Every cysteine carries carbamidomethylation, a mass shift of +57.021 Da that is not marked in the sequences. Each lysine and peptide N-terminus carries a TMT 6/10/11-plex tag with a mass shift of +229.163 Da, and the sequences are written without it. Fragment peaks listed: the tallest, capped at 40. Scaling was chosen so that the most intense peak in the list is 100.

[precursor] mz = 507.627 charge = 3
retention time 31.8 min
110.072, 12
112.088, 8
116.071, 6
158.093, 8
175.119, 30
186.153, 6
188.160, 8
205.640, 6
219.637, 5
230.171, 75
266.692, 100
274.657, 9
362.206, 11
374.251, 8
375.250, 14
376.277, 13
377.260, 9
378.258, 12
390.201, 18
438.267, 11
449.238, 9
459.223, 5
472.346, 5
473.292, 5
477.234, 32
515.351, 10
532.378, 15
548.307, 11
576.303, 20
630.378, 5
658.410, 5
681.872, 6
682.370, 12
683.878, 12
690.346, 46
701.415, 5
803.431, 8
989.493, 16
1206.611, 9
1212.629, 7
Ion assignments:
m/z 112.088: imm(R-NH3)
m/z 158.093: y1-NH3
m/z 175.119: y1
m/z 230.171: tag ion
m/z 266.692: y2++
m/z 362.206: a1
m/z 390.201: b1
m/z 449.238: a2
m/z 459.223: b2-H2O
m/z 473.292: y6++
m/z 477.234: b2
m/z 515.351: y2-NH3
m/z 532.378: y2
m/z 548.307: a3
m/z 576.303: b3
m/z 630.378: y3-NH3
m/z 690.346: b4
m/z 701.415: y4-NH3
m/z 803.431: b5
m/z 989.493: b7
First choice: CSVNLAN[Deamidated]KR - 99%
Modifications: deamidation on N7 | Explained intensity: 71% | Cleavages seen: 7 of 8 | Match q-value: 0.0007 | Organism: Mus musculus | Order taken from the database: A6-N7

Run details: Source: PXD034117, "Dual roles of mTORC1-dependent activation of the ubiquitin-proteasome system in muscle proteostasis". Species of origin: Mus musculus. Experimental condition: material: skeletal muscle. Protease: trypsin. What were the spectra measured on? Q Exactive HF.